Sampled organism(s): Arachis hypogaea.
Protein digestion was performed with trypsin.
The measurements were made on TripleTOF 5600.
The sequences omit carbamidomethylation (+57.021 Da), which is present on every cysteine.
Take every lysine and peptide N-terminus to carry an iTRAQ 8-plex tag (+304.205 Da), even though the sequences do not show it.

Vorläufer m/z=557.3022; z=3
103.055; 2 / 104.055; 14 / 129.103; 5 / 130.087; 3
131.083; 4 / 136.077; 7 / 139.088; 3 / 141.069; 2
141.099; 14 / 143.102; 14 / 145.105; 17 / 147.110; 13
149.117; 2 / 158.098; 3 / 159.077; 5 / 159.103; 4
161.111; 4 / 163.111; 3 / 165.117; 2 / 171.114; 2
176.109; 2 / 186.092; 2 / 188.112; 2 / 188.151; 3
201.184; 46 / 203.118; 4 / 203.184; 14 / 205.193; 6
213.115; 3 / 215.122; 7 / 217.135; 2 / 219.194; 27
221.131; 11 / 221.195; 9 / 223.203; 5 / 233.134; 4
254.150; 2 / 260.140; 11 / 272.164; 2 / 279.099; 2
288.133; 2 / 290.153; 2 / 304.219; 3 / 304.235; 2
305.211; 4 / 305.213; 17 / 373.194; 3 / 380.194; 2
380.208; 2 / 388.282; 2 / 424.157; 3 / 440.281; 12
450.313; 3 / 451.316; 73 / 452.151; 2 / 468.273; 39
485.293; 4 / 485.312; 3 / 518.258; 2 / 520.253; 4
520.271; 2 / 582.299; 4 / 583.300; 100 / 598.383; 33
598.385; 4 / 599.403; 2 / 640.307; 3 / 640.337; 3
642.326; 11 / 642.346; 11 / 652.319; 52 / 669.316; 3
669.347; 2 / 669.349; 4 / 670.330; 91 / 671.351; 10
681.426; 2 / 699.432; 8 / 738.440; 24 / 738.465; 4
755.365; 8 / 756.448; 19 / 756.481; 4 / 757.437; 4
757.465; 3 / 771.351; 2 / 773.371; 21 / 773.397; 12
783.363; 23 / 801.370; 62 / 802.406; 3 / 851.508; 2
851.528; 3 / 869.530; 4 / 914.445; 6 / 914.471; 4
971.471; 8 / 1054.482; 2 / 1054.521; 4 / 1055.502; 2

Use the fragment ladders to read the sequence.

Precursor neutral mass is 1668.885 Da (m/z 557.3022, charge state 3+).

y ladder as read from the C-terminus, with water plus a proton (19.018) as the base:
y1 451.316: +432.298 = K(+304.21)
y2 598.385: +147.069 = F
y3 699.432: +101.047 = T
y4 756.448: +57.016 = G
y5 869.530: +113.082 = L/I
Last y ion to MH+: 800.36 = a gap (residues unknown)

b ladder, read from the N-terminal end, beginning with a proton (1.007):
b1 468.273: +467.266 = Y with the terminal +304.21
b2 583.300: +115.027 = D
b3 670.330: +87.030 = S
b4 801.370: +131.040 = M
b5 914.445: +113.075 = L/I
b6 971.471: +57.026 = G
Step from the last b ion to MH+ less water: 680.41 = a gap (residues unknown)

The match is YDSMLGTFK (calculated mass 1668.901 Da). The mass differences alone cannot distinguish L from I.

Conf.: confident
Peak identities: 104.06 -> imm. M, 136.08 -> imm. Y, 305.21 -> tag ion, 440.28 -> a1, 451.32 -> y1, 468.27 -> b1, 583.30 -> b2, 598.39 -> y2, 642.35 -> a3, 652.32 -> b3-H2O, 670.33 -> b3, 681.43 -> y3-H2O, 699.43 -> y3, 738.44 -> y4-H2O, 756.45 -> y4, 773.37 -> a4, 783.36 -> b4-H2O, 801.37 -> b4, 851.53 -> y5-H2O, 869.53 -> y5, 914.45 -> b5, 971.47 -> b6, 1054.52 -> b7-H2O